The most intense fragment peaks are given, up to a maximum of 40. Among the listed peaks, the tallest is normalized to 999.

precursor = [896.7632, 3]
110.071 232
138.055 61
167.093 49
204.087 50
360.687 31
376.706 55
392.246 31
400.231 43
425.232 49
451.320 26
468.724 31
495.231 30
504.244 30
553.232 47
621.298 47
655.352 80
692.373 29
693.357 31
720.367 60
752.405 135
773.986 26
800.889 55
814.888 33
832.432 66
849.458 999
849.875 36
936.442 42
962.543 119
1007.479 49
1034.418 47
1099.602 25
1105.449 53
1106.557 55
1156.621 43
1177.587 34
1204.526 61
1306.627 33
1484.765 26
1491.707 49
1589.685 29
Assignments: immonium H (110.071); y8++ (376.706); b1 (392.246); y4 (400.231); y9++ (425.232); b3-H3PO4 (621.298); y7 (655.352); b4-H3PO4 (720.367); y8 (752.405); b13-H3PO4++ (814.888); y9-NH3 (832.432); y9 (849.458); b6-H3PO4 (936.442); y10 (962.543); b7-H3PO4 (1007.479); b6 (1034.418); y11 (1099.602); b7 (1105.449); b8-H3PO4 (1106.557); y12 (1156.621); b9-H3PO4 (1177.587); b8 (1204.526); b10-H3PO4 (1306.627); y15 (1484.765); b12-H3PO4 (1491.707); b12 (1589.685)
Candidate peptides:
1) (+304.21)-SC(+57.02)S(+79.97)VTDAVAEQGHLPPPSAPAGR - 0.80
2) (+304.21)-S(+79.97)C(+57.02)SVTDAVAEQGHLPPPSAPAGR - 0.15
Species: Homo sapiens | Neutral mass: 2687.268 Da

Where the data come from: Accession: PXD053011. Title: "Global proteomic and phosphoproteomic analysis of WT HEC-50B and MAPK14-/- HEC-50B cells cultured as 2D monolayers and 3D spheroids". Biological source: Homo sapiens. The sample was digested using trypsin. Data were collected with HCD fragmentation on Orbitrap Exploris 480.